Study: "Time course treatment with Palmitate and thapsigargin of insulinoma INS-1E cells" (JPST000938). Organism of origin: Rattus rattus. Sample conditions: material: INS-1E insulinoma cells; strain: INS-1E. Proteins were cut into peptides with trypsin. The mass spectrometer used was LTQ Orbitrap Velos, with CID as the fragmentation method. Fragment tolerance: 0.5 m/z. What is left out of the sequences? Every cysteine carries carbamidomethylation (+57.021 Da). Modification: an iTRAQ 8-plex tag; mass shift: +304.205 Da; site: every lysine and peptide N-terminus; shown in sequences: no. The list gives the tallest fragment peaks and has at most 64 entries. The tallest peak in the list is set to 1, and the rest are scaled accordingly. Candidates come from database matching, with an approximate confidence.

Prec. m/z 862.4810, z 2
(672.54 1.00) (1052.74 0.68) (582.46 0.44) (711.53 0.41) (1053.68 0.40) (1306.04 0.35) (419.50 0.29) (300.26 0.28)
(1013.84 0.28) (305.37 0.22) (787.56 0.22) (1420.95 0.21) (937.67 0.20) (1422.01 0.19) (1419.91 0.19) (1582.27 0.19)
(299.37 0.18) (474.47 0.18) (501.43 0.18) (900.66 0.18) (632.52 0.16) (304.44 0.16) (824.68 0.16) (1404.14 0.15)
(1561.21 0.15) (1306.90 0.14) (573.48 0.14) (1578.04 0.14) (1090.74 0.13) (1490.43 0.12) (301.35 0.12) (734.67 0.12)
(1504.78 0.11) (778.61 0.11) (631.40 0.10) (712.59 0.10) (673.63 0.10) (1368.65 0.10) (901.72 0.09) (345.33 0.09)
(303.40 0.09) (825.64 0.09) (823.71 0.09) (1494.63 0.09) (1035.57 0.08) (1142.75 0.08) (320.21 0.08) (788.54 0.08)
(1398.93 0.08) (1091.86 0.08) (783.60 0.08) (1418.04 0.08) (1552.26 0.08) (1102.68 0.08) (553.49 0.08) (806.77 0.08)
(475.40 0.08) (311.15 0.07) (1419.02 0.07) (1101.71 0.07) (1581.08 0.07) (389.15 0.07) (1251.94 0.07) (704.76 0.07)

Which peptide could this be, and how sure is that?
NYELLDVVEAVR (99%)

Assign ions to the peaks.
345.33 → y(3)
419.50 → b(1)
474.47 → y(4)
475.40 → y(4) isotope
573.48 → y(5)
582.46 → b(2)
672.54 → y(6)
673.63 → y(6) isotope
711.53 → b(3)
712.59 → b(3) isotope
787.56 → y(7)
788.54 → y(7) isotope
806.77 → b(4)-H2O
824.68 → b(4)
825.64 → b(4) isotope
900.66 → y(8)
901.72 → y(8) isotope
937.67 → b(5)
1013.84 → y(9)
1052.74 → b(6)
1053.68 → b(6) isotope
1142.75 → y(10)
1306.04 → y(11)
1306.90 → y(11) isotope